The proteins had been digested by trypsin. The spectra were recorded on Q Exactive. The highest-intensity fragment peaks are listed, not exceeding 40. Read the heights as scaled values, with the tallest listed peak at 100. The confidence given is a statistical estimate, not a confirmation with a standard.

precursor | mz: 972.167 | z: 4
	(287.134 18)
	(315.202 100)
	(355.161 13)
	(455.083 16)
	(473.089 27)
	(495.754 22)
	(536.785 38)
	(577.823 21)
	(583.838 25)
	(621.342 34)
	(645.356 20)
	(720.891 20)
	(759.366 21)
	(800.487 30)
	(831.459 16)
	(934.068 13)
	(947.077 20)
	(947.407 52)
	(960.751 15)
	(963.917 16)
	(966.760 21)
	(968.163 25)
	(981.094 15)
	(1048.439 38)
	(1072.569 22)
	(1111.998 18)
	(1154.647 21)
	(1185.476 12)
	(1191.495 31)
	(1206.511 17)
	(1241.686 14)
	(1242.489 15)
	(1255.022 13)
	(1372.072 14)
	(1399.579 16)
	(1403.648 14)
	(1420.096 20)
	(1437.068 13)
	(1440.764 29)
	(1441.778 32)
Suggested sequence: DASEASKEETPSENGMN[-17.0265]NGDHEVASEDGPSSVSKDPAK
Probability correct: 15%
Lower-ranked matches: DASEASKEETPSENGMNN[-17.0265]GDHEVASEDGPSSVSKDPAK, 15%
Too few site-determining ions to place the modification firmly.
Measured neutral mass: 3884.639 Da
Ion assignments for the first candidate:
* 315.20 = y3
* 947.41 = b9
* 1048.44 = b10
* 536.79 = y11++
* 1072.57 = y11
* 645.36 = y6
* 1112.00 = y22++
* 831.46 = y8
* 1403.65 = y14